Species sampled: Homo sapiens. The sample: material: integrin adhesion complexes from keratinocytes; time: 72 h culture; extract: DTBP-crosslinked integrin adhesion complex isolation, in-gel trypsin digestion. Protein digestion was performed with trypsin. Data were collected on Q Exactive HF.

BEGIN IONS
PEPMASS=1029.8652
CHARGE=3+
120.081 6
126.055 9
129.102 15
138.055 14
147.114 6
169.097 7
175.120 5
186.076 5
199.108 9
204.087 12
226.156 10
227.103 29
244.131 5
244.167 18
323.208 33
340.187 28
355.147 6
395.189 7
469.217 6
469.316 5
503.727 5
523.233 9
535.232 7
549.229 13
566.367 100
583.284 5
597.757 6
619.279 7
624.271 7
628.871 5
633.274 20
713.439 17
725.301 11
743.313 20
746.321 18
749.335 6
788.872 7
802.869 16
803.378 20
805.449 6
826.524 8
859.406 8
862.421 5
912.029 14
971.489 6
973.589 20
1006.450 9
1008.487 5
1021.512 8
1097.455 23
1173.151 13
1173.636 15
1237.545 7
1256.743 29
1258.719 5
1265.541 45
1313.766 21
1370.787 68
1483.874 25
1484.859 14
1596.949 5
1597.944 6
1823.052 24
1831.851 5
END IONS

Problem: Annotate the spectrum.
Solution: y1 +K = 147.114, y2 +P = 244.167, y4 +PK = 469.316, y5 +P = 566.367, y6 +F = 713.439, y7 +L = 826.524, y8 +F = 973.589, y11 +PSV = 1256.743, y11^2 = 628.871, y12 +G = 1313.766, y13 +G = 1370.787, y14 +L = 1483.874, y15 +L = 1596.949, y17 +PE = 1823.052, y17^2 = 912.029, y22^2 = 1173.151, b2 +DK = 244.131, b5 +THT = 583.284, b6 +C(+57.02) = 743.313, b8^2 +PP = 469.217, b9 +C(+57.02) = 1097.455, b9^2 = 549.229, b10^2 +P = 597.757, b11 +A = 1265.541, b11^2 = 633.274, b13^2 +PE = 746.321, b14^2 +L = 802.869, b15^2 +L = 859.406, b17 +GG = 1831.851, b19^2 +PS = 1008.487, y1-H2O = 129.102, y2-H2O = 226.156, b2-NH3 = 227.103, b6-H2O = 725.301, b11-H2O^2 = 624.271, a11 = 1237.545, internal PA = 169.097, internal PPK = 323.208, internal PEL = 340.187, internal C(+57.02)PP = 355.147, internal PPC(+57.02)PA = 523.233, immonium F = 120.081, b14^2 M+1 = 803.378, y15 M+1 = 1597.944

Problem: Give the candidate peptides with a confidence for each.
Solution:
#1 DKTHTC(+57.02)PPC(+57.02)PAPELLGGPSVFLFPPKPK: high, 99%

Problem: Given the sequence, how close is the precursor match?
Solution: Calc. m/z 1029.8647, error +0.5 ppm.

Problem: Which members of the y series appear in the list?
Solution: y1, y2, y4, y5, y6, y7, y8, y11, y12, y13, y14, y15, y17 and y22.

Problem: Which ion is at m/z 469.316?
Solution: Ion y4 is the peak at m/z 469.316: the last 4 residues (PKPK), charge 1+.